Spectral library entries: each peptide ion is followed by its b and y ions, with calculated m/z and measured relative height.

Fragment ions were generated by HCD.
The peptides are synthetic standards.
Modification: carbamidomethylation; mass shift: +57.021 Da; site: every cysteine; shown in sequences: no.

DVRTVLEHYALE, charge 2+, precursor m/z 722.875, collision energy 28
[148.060,3] "y(1)"
[261.145,7] "y(2)"
[475.756,49] "b(8)++"
[495.245,3] "y(4)"
[557.288,48] "b(9)++"
[571.320,2] "b(5)"
[592.807,100] "b(10)++"
[632.304,4] "y(5)"
[649.349,33] "b(11)++"
[665.362,17] "y(11)++"
[684.404,4] "b(6)"
[761.346,1] "y(6)"
[813.446,15] "b(7)"
[950.505,11] "b(8)"
[1113.569,2] "b(9)"
[1184.606,1] "b(10)"

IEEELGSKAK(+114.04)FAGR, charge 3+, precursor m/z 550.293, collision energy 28
[232.140,1] "y(2)"
[243.134,32] "b(2)"
[303.178,2] "y(3)"
[372.177,6] "b(3)"
[446.262,3] "y(7)++"
[450.246,5] "y(4)"
[489.778,5] "y(8)++"
[501.219,5] "b(4)"
[518.288,38] "y(9)++"
[574.830,29] "y(10)++"
[614.303,1] "b(5)"
[639.352,25] "y(11)++"
[692.384,3] "y(5)"
[703.873,100] "y(12)++"
[763.421,5] "y(6)"
[768.394,49] "y(13)++"
[891.516,1] "y(7)"
[1035.569,2] "y(9)"

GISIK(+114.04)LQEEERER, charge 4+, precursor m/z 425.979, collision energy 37
[171.113,18] "b(2)"
[175.119,40] "y(1)"
[230.635,5] "y(3)++"
[258.145,14] "b(3)"
[295.156,14] "y(4)++"
[304.162,8] "y(2)"
[359.678,10] "y(5)++"
[371.229,3] "b(4)"
[424.199,15] "y(6)++"
[460.263,8] "y(3)"
[488.228,39] "y(7)++"
[544.770,100] "y(8)++"
[589.305,7] "y(4)"
[665.839,70] "y(9)++"
[722.381,6] "y(10)++"
[847.390,5] "y(6)"
[975.449,4] "y(7)"

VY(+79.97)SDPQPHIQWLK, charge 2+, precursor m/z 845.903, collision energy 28
[147.113,23] "y(1)"
[260.197,8] "y(2)"
[343.105,51] "b(2)"
[430.137,16] "b(3)"
[446.276,15] "y(3)"
[545.164,82] "b(4)"
[573.825,32] "y(9)++"
[574.335,25] "y(4)"
[623.269,6] "b(10)++"
[674.854,16] "y(11)++"
[687.419,6] "y(5)"
[770.276,24] "b(6)"
[796.369,15] "y(12)++"
[921.531,78] "y(7)"
[1004.387,5] "b(8)"
[1117.471,7] "b(9)"
[1146.642,100] "y(9)"
[1245.530,15] "b(10)"
[1348.701,19] "y(11)"

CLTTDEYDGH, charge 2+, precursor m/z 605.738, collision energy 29
[156.077,14] "y(1)"
[213.098,16] "y(2)"
[274.122,32] "b(2)"
[328.125,11] "y(3)"
[375.170,14] "b(3)"
[491.188,11] "y(4)"
[620.231,11] "y(5)"
[735.258,23] "y(6)"
[836.306,31] "y(7)"
[937.353,100] "y(8)"
[1050.438,3] "y(9)"

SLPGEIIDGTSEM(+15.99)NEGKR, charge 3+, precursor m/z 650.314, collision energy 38
[175.119,100] "y(1)"
[201.123,48] "b(2)"
[360.235,69] "y(3)"
[375.682,10] "y(6)++"
[440.203,7] "y(7)++"
[483.719,12] "y(8)++"
[489.278,28] "y(4)"
[562.754,36] "y(10)++"
[603.321,61] "y(5)"
[620.267,33] "y(11)++"
[676.809,27] "y(12)++"
[733.351,10] "y(13)++"
[750.356,42] "y(6)"
[826.383,9] "y(15)++"
[879.399,25] "y(7)"
[966.431,37] "y(8)"
[1067.479,9] "y(9)"
[1124.500,33] "y(10)"
[1239.527,48] "y(11)"
[1352.611,19] "y(12)"

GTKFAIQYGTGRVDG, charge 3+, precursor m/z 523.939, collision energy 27
[159.076,7] "b(2)"
[191.066,3] "y(2)"
[287.171,5] "b(3)"
[302.656,5] "y(6)++"
[309.684,6] "b(6)++"
[331.167,6] "y(7)++"
[373.713,16] "b(7)++"
[412.698,8] "y(8)++"
[434.240,3] "b(4)"
[446.236,2] "y(4)"
[455.245,2] "b(8)++"
[476.728,2] "y(9)++"
[503.257,30] "y(5)"
[505.277,44] "b(5)"
[604.305,33] "y(6)"
[618.361,56] "b(6)"
[640.841,3] "b(12)++"
[661.326,100] "y(7)"
[706.370,7] "y(13)++"
[746.420,32] "b(7)"
[824.390,84] "y(8)"
[909.483,2] "b(8)"
[952.448,4] "y(9)"

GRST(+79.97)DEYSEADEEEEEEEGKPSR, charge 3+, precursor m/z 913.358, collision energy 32
[175.119,11] "y(1)"
[214.130,3] "b(2)"
[337.185,5] "y(6)++"
[359.204,100] "y(3)"
[401.706,5] "y(7)++"
[445.158,8] "b(7)++"
[466.228,10] "y(8)++"
[482.176,7] "b(4)"
[487.299,8] "y(4)"
[530.749,13] "y(9)++"
[544.320,46] "y(5)"
[553.195,4] "b(9)++"
[595.270,11] "y(10)++"
[597.203,13] "b(5)"
[646.227,10] "b(11)++"
[659.792,6] "y(11)++"
[673.363,31] "y(6)"
[710.749,7] "b(12)++"
[724.313,12] "y(12)++"
[726.245,18] "b(6)"
[775.270,5] "b(13)++"
[781.826,11] "y(13)++"
[802.405,41] "y(7)"
[817.345,9] "y(14)++"
[881.866,7] "y(15)++"
[889.309,33] "b(7)"
[925.382,8] "y(16)++"
[931.448,38] "y(8)"
[976.341,13] "b(8)"
[1060.491,37] "y(9)"
[1071.435,5] "y(18)++"
[1105.383,19] "b(9)"
[1128.949,7] "y(19)++"
[1176.421,25] "b(10)"
[1189.533,33] "y(10)"
[1291.447,19] "b(11)"
[1318.576,20] "y(11)"
[1420.490,13] "b(12)"
[1447.618,7] "y(12)"
[1562.645,8] "y(13)"

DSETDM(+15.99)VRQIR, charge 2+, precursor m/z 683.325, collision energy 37
[175.119,100] "y(1)"
[203.066,27] "b(2)"
[288.203,14] "y(2)"
[332.109,12] "b(3)"
[336.219,16] "y(5)++"
[409.737,31] "y(6)++"
[416.262,27] "y(3)"
[433.157,8] "b(4)"
[517.774,6] "y(8)++"
[548.183,4] "b(5)"
[625.812,24] "y(10)++"
[671.431,4] "y(5)"
[950.388,2] "b(8)"
[1078.447,2] "b(9)"

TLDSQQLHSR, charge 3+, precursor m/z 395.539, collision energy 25
[175.119,3] "y(1)"
[215.139,13] "b(2)"
[262.151,12] "y(2)"
[330.166,1] "b(3)"
[384.709,5] "y(6)++"
[399.210,21] "y(3)"
[428.225,26] "y(7)++"
[485.739,100] "y(8)++"
[512.294,16] "y(4)"
[542.281,14] "y(9)++"
[640.353,19] "y(5)"
[768.411,4] "y(6)"
[855.443,2] "y(7)"

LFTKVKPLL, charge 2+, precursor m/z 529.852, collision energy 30
[132.102,13] "y(1)"
[245.186,6] "y(2)"
[261.160,54] "b(2)"
[342.239,38] "y(3)"
[349.252,5] "y(6)++"
[362.207,11] "b(3)"
[399.776,57] "y(7)++"
[407.763,9] "b(7)++"
[464.305,28] "b(8)++"
[470.334,16] "y(4)"
[473.310,93] "y(8)++"
[490.302,5] "b(4)"
[569.402,27] "y(5)"
[589.371,13] "b(5)"
[697.497,24] "y(6)"
[717.466,39] "b(6)"
[798.545,100] "y(7)"
[814.519,16] "b(7)"
[927.603,10] "b(8)"
[945.613,12] "y(8)"

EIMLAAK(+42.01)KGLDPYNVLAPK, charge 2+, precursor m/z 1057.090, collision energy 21
[244.166,60] "y(2)"
[315.203,18] "y(3)"
[558.296,6] "b(5)"
[629.333,6] "b(6)"
[778.446,5] "y(14)++"
[793.916,7] "b(14)++"
[799.438,25] "b(7)"
[843.450,17] "b(15)++"
[870.506,6] "y(16)++"
[899.992,7] "b(16)++"
[901.514,100] "y(8)"
[927.533,6] "b(8)"
[935.511,21] "b(17)++"
[936.027,8] "y(17)++"
[1016.541,22] "y(9)"
[1097.639,8] "b(10)"
[1129.625,6] "y(10)"
[1186.647,52] "y(11)"
[1212.666,97] "b(11)"
[1314.742,27] "y(12)"
[1484.847,6] "y(13)"
[1555.884,6] "y(14)"
[1626.921,6] "y(15)"
[1798.977,7] "b(16)"

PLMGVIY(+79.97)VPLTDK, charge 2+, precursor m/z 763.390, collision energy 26
[211.144,71] "b(2)"
[342.185,10] "b(3)"
[363.187,15] "y(3)"
[399.206,28] "b(4)"
[498.274,36] "b(5)"
[514.757,11] "y(8)++"
[573.324,42] "y(5)"
[611.359,12] "b(6)"
[658.322,28] "y(11)++"
[915.422,51] "y(7)"
[953.457,14] "b(8)"
[1028.506,100] "y(8)"
[1127.575,14] "y(9)"
[1184.596,78] "y(10)"
[1315.637,59] "y(11)"

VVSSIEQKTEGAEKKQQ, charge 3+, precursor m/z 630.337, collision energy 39
[147.076,40] "y(1)"
[199.144,100] "b(2)"
[275.135,19] "y(2)"
[286.176,9] "b(3)"
[394.717,4] "y(7)++"
[403.230,41] "y(3)"
[531.325,25] "y(4)"
[573.809,7] "y(10)++"
[637.839,5] "y(11)++"
[660.367,9] "y(5)"
[702.360,11] "y(12)++"
[731.405,5] "y(6)"
[758.902,5] "y(13)++"
[788.426,19] "y(7)"
[802.418,6] "y(14)++"
[845.934,18] "y(15)++"
[917.469,12] "y(8)"
[1018.516,35] "y(9)"
[1146.611,17] "y(10)"
[1274.670,3] "y(11)"
[1403.713,6] "y(12)"